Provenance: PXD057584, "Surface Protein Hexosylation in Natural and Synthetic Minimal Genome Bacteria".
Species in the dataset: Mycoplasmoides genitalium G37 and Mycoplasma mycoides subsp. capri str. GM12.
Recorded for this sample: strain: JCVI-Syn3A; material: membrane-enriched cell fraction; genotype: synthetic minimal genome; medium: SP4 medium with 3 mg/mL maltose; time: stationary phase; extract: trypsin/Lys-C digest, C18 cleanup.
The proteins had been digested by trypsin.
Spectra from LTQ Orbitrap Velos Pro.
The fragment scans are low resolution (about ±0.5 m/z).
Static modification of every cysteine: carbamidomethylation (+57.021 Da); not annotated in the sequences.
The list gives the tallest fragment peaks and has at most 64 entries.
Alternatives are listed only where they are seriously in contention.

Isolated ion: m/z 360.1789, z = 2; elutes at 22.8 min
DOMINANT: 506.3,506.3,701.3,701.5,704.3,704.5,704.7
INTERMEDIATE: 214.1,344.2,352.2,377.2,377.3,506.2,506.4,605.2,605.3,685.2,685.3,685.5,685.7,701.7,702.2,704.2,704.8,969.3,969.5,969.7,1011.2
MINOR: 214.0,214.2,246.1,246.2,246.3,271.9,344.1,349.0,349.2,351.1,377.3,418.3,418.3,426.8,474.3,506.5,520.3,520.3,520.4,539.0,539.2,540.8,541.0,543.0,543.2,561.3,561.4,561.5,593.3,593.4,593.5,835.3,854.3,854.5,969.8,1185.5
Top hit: GGVEMAR [about even]
Matched peaks:
  214.1 b3
  246.2 y2
  351.1 p-H2O++
  377.3 y3
  474.3 b5
  506.3 y4
  605.3 y5